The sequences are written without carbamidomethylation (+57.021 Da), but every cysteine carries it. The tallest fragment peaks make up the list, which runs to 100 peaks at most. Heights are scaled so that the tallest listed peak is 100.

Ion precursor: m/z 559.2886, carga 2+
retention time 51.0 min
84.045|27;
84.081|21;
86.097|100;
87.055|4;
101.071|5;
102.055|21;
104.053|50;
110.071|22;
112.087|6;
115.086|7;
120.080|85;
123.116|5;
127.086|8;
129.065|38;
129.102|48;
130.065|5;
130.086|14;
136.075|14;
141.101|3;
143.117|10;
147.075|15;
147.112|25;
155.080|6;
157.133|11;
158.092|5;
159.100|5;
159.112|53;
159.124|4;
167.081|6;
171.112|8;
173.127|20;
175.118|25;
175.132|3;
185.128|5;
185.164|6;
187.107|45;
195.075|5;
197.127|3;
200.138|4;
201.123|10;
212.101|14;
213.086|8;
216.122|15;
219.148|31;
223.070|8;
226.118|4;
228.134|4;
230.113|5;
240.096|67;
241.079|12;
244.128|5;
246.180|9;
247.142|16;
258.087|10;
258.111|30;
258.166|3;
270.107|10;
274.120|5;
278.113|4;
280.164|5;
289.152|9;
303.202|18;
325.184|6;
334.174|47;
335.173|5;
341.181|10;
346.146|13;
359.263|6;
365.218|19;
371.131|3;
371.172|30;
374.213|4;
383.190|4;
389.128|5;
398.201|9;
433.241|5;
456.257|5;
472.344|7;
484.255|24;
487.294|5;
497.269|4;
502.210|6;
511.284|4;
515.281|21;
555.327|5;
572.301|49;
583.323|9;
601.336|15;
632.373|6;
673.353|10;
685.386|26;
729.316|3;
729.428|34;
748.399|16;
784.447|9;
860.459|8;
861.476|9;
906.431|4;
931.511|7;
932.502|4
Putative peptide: EQMPCLLVK (99%)
PTMs: only the fixed ones; Share of listed intensity explained: 36%; Bond coverage: 6 of 8; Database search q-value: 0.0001; Protein's organism: Nitrospira moscoviensis
Ion assignments:
  147.11 y1
  246.18 y2
  359.26 y3
  472.34 y4
  632.37 y5
  729.43 y6
  365.22 y6++
  129.10 y1-H2O
  130.09 y1-NH3
  240.10 b2-H2O
  241.08 b2-NH3
  102.06 a1
  230.11 a2
  371.17 internal PCL
  389.13 internal MPC
  484.26 internal PCLL
  502.21 internal MPCL
  583.32 internal PCLLV
  84.05 Imm-E-H2O
  84.08 Imm-K-NH3
  86.10 Imm-L/I
  101.07 Imm-Q
  104.05 Imm-M

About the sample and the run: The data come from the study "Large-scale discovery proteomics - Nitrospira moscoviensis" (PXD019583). The sample material stems from Nitrospira moscoviensis. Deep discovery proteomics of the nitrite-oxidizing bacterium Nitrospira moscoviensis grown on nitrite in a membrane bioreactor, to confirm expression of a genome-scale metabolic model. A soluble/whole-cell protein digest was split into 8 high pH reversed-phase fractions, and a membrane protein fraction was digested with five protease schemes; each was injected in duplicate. Sample details: run type: fraction series; strain: M-1; genome: NZ_CP011801.1; material: cells; medium: NOB mineral salts medium with nitrite; setting: membrane bioreactor, steady state; extract: soluble protein fraction, high pH reversed-phase fractionated; fraction: high pH fraction 4. The digesting enzyme was trypsin. Tandem mass spectra were obtained on Q Exactive.